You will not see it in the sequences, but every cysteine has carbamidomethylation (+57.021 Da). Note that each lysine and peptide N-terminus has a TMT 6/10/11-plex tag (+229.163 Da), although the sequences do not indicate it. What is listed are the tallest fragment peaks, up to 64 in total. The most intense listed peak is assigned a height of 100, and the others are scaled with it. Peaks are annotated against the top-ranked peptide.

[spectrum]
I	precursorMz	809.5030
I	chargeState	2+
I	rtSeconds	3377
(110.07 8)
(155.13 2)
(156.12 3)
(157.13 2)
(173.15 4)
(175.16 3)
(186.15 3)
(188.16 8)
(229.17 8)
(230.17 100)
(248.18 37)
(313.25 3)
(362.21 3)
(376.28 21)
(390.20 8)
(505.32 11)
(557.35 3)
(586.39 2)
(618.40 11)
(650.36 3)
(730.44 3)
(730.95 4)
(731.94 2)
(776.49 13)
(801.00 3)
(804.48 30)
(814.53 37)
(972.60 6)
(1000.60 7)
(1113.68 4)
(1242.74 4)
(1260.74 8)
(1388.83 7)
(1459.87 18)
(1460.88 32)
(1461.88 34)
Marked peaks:
* 376.28 = y1+
* 505.32 = y2+
* 618.40 = y3+
* 814.53 = y5+
* 586.39 = y6++
* 390.20 = b1+
* 804.48 = b3+
* 1000.60 = b5+
* 1113.68 = b6+
* 557.35 = b6++
* 1242.74 = b7+
* 362.21 = a1+
* 776.49 = a3+
* 972.60 = a5+
* 801.00 = precursor-NH3++
* 230.17 = intact tag
ID: CGKPVLEK
Estimated probability: 0.99
Mods: only the fixed ones
Chemical formula: C64[13C]12H131N14[15N]3O18S
Calculated monoisotopic mass: 1616.9892 Da
Error: +1.4 ppm
Share of listed intensity explained: 58%
Organism: Felis catus
Precursor neutral mass: 1616.991 Da
Termini: one end was not made by the enzyme

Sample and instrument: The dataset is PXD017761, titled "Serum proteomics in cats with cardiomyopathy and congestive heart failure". In terms of species, the sample is from Felis catus. Conditions of this sample: material: serum. Enzyme used for proteolysis: trypsin. Which instrument? Q Exactive.